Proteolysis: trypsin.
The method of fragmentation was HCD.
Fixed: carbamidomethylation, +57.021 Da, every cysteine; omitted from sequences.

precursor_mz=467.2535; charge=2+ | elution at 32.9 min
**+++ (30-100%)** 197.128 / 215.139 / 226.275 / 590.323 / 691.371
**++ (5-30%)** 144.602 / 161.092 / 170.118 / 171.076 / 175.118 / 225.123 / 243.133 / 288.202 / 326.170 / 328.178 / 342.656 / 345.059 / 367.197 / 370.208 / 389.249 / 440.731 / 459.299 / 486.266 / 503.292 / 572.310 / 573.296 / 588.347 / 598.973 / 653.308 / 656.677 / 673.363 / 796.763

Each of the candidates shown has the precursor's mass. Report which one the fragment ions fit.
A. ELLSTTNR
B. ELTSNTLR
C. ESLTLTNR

Choice B (ELTSNTLR). How many b and y ions match? 3 for A, 7 for B and 2 for C.

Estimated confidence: high
Labelled peaks:
ion	m/z
y1	175.12
a2	215.14
b2-H2O	225.12
b2	243.13
y2	288.20
b3-H2O	326.17
y3	389.25
y4-NH3	486.27
y4	503.29
y5-H2O	572.31
y5-NH3	573.30
y5	590.32
y6-H2O	673.36
y6	691.37